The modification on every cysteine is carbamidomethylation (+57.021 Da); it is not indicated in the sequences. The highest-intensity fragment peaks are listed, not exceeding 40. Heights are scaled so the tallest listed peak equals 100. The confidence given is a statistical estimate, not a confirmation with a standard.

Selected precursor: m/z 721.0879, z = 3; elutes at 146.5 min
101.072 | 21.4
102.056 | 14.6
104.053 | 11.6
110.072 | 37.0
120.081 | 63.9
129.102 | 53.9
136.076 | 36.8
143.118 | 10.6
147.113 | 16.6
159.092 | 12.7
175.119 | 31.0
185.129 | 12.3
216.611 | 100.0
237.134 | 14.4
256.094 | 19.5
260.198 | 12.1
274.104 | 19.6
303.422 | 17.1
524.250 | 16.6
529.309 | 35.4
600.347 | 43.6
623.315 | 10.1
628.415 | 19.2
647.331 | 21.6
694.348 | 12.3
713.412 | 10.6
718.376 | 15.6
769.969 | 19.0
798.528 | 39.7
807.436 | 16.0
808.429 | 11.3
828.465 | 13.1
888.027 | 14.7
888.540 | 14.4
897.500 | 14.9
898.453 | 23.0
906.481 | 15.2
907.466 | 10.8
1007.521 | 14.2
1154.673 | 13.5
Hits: {"[Acetyl]-SSGIHVALVTGGNKGIGLAIVR": "90%"}
Formula: C95H165N29O28; Error: +1.8 ppm; Intensity explained: 30%; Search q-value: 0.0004; Source protein: Carbonyl reductase [NADPH] 1 (CBR1, P16152); Residues whose order the peaks leave open: S1-G3, V9-K14, G15-I16, G17-V21
What each peak is:
101.072 | 21.4 ?
102.056 | 14.6 a1
104.053 | 11.6 ?
110.072 | 37.0 immonium H
120.081 | 63.9 ?
129.102 | 53.9 ?
136.076 | 36.8 ?
143.118 | 10.6 ?
147.113 | 16.6 ?
159.092 | 12.7 ?
175.119 | 31.0 y1
185.129 | 12.3 ?
216.611 | 100.0 ?
237.134 | 14.4 ?
256.094 | 19.5 b3-18
260.198 | 12.1 ?
274.104 | 19.6 b3
303.422 | 17.1 ?
524.250 | 16.6 b5
529.309 | 35.4 ?
600.347 | 43.6 ?
623.315 | 10.1 b6
628.415 | 19.2 y6
647.331 | 21.6 ?
694.348 | 12.3 b7
713.412 | 10.6 ?
718.376 | 15.6 ?
769.969 | 19.0 y16^2
798.528 | 39.7 y8
807.436 | 16.0 b8
808.429 | 11.3 ?
828.465 | 13.1 ?
888.027 | 14.7 y18^2
888.540 | 14.4 ?
897.500 | 14.9 ?
898.453 | 23.0 ?
906.481 | 15.2 ?
907.466 | 10.8 ?
1007.521 | 14.2 ?
1154.673 | 13.5 ?

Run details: Derived from Homo sapiens. Conditions of this sample: material: brain tissue; clinical group: idiopathic Parkinson's disease. Cleavage enzyme: trypsin. Measured on Q Exactive HF (HCD).